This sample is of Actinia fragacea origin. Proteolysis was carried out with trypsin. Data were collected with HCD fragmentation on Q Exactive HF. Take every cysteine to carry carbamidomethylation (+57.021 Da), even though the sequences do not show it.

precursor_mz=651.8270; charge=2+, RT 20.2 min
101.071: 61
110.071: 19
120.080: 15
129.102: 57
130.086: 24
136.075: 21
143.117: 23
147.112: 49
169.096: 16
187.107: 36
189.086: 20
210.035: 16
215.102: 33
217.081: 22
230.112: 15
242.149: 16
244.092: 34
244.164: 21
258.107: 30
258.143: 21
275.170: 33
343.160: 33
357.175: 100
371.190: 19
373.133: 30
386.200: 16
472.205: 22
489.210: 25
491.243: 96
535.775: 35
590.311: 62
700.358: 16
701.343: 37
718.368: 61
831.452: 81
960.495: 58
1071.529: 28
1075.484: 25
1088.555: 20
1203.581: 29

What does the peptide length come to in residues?
Its length is 11 residues.

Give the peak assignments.
147.11 → y1
275.17 → y2
491.24 → y4
590.31 → y5
718.37 → y6
831.45 → y7
960.50 → y8
1088.56 → y9
1203.58 → y10
215.10 → b2
343.16 → b3
472.21 → b4
129.10 → y1-H2O
130.09 → y1-NH3
258.14 → y2-NH3
386.20 → y3-H2O
700.36 → y6-H2O
701.34 → y6-NH3
1071.53 → y9-NH3
535.78 → y9-H2O++
187.11 → a2
189.09 → SE-CO internal
217.08 → SE internal
230.11 → QE-CO internal
242.15 → LQ internal
244.09 → DQ internal
258.11 → QE internal
371.19 → QEL internal
373.13 → DQE internal
101.07 → imm Q

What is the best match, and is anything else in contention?
VDQELQVSEQK
Probability correct: 99%